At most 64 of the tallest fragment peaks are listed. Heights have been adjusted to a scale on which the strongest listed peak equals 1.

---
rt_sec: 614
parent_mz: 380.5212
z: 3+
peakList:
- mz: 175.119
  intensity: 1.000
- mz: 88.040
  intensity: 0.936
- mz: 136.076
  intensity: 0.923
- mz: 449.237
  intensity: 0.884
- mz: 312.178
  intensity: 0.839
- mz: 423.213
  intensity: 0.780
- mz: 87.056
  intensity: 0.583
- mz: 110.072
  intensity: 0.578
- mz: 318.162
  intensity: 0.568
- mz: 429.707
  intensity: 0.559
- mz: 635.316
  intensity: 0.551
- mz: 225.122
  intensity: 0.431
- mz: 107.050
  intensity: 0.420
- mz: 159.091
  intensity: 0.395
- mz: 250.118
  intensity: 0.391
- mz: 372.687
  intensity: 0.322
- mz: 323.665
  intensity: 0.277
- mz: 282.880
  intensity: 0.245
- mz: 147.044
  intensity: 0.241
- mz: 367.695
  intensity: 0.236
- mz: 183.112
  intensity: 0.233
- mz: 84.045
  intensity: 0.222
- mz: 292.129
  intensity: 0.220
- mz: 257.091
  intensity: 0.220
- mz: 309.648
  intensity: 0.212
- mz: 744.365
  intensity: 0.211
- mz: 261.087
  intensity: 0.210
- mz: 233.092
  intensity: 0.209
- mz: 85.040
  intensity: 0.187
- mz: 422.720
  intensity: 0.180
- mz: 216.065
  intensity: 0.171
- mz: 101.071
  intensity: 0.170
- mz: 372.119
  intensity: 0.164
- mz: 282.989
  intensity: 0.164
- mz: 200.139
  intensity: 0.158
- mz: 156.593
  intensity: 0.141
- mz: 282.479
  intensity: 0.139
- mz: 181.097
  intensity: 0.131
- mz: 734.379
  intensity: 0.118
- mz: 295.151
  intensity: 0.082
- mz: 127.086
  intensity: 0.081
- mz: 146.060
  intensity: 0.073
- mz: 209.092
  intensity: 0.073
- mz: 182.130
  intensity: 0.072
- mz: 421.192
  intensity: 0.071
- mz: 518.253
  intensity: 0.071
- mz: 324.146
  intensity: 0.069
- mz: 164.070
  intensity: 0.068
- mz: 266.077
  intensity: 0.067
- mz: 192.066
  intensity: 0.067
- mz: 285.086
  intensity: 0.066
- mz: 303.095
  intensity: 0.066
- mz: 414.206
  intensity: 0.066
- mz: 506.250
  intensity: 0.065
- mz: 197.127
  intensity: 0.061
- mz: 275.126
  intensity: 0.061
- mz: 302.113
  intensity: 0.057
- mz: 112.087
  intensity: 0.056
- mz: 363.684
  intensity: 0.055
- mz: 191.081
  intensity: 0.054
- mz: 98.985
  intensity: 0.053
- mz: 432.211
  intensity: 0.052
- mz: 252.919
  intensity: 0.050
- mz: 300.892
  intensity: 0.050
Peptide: NYQVWHHR, almost certain
Calculated monoisotopic mass: 1138.5421 Da
Mass error: -0.3 ppm
Cleavages seen: 5 of 7
Order taken from the database: N1-Q3
Labelled peaks: 175.119 y1, 136.076 imm. Y, 449.237 y3, 312.178 y2, 423.213 y6-NH3^2, 87.056 a1, 110.072 imm. H, 318.162 y4^2, 635.316 y4, 225.122 y3^2, 159.091 imm. W, 250.118 a2, 367.695 y5^2, 84.045 imm. Q-NH3, 292.129 internal YQ, 309.648 y4-NH3^2, 261.087 b2-NH3, 101.071 imm. Q, 156.593 y2^2, 734.379 y5, 295.151 y2-NH3, 324.146 internal WH, 275.126 internal HH, 112.087 imm. R-NH3, 432.211 y3-NH3

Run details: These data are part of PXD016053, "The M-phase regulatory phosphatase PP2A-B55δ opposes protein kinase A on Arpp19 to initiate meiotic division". The sample under study is from Xenopus laevis. The study asks which phosphatase dephosphorylates Arpp19 at serine 109 to release Xenopus oocytes from prophase arrest in response to progesterone, and identifies PP2A-B55δ. Proteomic analysis by LC-MS/MS was used in support of this work. Digested with trypsin. Analysis was carried out on Q Exactive Plus.